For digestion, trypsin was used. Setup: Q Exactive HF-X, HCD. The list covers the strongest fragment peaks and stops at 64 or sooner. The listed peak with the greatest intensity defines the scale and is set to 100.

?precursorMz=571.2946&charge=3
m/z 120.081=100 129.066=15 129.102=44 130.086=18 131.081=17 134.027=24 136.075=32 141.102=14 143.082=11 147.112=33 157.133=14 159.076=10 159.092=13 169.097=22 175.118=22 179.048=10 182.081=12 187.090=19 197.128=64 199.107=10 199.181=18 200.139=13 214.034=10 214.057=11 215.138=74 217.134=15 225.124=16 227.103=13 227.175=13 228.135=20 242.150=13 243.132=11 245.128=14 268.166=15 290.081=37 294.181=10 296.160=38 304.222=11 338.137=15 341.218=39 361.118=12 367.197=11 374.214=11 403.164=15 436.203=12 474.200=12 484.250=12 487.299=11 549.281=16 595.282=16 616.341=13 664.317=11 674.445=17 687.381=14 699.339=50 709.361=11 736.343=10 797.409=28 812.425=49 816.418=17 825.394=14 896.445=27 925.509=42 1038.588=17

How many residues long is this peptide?
15 residues.

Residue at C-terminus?
That is lysine (K).

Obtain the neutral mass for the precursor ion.
Evaluating 3 × (m/z − 1.00728) gives 1710.862 Da.

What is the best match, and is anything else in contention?
ELAAC[Carboxymethyl]QLLISQHEAK
Certainty: 99%

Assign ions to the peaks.
215.14  a2
699.34  y6
812.43  y7
129.10  y1-18
925.51  y8
296.16  b3-18
147.11  y1
130.09  y1-17
1038.59  y9
225.12  b2-18
595.28  y5-17
403.16  internal C[Carboxymethyl]QL
200.14  y2-18
361.12  internal AC[Carboxymethyl]Q
484.25  y4
474.20  internal AC[Carboxymethyl]QL
243.13  b2
367.20  b4-18

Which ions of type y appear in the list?
y1, y4, y6, y7, y8 and y9.

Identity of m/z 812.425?
Ion: y7. m/z: 812.425. Corresponds to the last 7 residues (ISQHEAK), charge 1+.

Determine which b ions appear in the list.
b2.

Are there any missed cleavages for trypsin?
No missed cleavages.